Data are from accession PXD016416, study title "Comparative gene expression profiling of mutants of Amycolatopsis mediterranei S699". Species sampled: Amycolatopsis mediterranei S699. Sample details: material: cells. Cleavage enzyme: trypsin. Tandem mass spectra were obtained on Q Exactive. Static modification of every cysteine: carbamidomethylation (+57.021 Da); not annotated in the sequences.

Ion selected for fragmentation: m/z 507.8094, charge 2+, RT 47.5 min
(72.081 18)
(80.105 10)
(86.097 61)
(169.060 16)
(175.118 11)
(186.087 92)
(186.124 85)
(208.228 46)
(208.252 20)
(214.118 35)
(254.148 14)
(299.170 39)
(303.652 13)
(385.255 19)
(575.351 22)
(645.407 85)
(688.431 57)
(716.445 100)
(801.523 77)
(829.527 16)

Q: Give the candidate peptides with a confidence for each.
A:
1. ANLAFLPIR - 0.99

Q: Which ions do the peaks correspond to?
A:
  716.445 y6
  186.087 b2
  645.407 y5
  86.097 imm(L/I)
  299.170 b3
  385.255 y3
  829.527 y7
  169.060 b2-NH3
  175.118 y1

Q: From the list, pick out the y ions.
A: y1, y3, y5, y6 and y7.